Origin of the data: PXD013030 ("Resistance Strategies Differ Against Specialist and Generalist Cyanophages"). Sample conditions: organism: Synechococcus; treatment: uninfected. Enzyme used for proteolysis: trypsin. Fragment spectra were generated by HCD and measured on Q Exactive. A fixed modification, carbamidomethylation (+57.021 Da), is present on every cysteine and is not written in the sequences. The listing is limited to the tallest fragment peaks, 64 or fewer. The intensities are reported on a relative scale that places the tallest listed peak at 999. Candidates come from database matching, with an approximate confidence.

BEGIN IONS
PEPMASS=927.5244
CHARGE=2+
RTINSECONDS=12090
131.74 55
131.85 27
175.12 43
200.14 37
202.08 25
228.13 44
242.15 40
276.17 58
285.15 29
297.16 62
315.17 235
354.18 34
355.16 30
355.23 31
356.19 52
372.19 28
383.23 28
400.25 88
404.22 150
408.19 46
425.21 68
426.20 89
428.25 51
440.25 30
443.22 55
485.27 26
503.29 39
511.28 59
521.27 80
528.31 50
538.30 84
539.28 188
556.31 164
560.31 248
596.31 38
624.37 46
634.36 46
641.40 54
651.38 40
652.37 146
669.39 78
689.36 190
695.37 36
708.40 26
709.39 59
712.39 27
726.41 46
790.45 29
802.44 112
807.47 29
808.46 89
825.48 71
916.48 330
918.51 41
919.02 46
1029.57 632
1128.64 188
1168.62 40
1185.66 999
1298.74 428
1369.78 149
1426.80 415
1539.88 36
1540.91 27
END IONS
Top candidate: LSNLGALGVLNLEGVQTR (99%)
Modified residues: none
Chemical formula: C80H140N24O26
Theoretical neutral mass: 1853.0371 Da
Precursor mass error: -1.5 ppm
Intensity explained: 86%
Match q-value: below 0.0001
Precursor neutral mass: 1853.034 Da
Order not fixed by the main ion series: L1-N3
Annotation: y1 = 175.12; y2 = 276.17; y3 = 404.22; y4 = 503.29; y5 = 560.31; y6 = 689.36; y7 = 802.44; y8 = 916.48; y9 = 1029.57; y10 = 1128.64; y11 = 1185.66; y12 = 1298.74; y13 = 1369.78; y14 = 1426.80; y15 = 1539.88; b3 = 315.17; b4 = 428.25; b5 = 485.27; b6 = 556.31; b7 = 669.39; b8 = 726.41; b9 = 825.48; y11-NH3 = 1168.62; b3-H2O = 297.16; b6-H2O = 538.30; b6-NH3 = 539.28; b7-H2O = 651.38; b7-NH3 = 652.37; b8-H2O = 708.40; b8-NH3 = 709.39; b9-H2O = 807.47; b9-NH3 = 808.46; a4 = 400.25; a6 = 528.31; a7 = 641.40; internal NL-CO = 200.14; internal SN = 202.08; internal NL = 228.13; internal LGA = 242.15; internal NLG = 285.15; internal LGAL = 355.23; internal NLGA = 356.19; internal SNLG = 372.19